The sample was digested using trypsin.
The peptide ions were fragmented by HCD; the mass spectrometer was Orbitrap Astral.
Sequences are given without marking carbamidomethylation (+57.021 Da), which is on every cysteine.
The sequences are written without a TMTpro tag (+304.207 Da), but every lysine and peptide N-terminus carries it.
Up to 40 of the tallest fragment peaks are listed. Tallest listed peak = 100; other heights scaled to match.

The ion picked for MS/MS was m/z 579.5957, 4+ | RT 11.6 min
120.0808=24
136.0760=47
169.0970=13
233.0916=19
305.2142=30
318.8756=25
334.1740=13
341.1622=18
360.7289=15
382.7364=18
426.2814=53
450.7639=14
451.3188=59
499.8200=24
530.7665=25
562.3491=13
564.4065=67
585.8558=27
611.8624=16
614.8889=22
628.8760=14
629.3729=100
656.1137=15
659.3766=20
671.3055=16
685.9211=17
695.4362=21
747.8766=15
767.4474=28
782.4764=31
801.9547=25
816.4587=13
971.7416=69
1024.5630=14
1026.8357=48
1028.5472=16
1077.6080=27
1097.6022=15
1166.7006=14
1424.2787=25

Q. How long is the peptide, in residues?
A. The peptide has 12 residues.

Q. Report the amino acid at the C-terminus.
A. Lysine, written K.

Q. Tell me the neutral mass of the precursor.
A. The neutral mass is 2314.354 Da, from (m/z − 1.00728) × 4.

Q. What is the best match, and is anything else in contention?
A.
- KNFATSLYSMIK (high)

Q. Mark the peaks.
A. 120.0808 [imm(F)], 136.0760 [imm(Y)], 305.2142 [whole tag], 382.7364 [y4-18(2+)], 426.2814 [b2(2+)], 451.3188 [y1], 499.8200 [b3(2+)], 564.4065 [y2], 585.8558 [b5(2+)], 629.3729 [b6(2+)], 659.3766 [y9(2+)], 685.9211 [b7(2+)], 695.4362 [y3], 767.4474 [b8(2+)], 782.4764 [y4], 801.9547 [b9-18(2+)]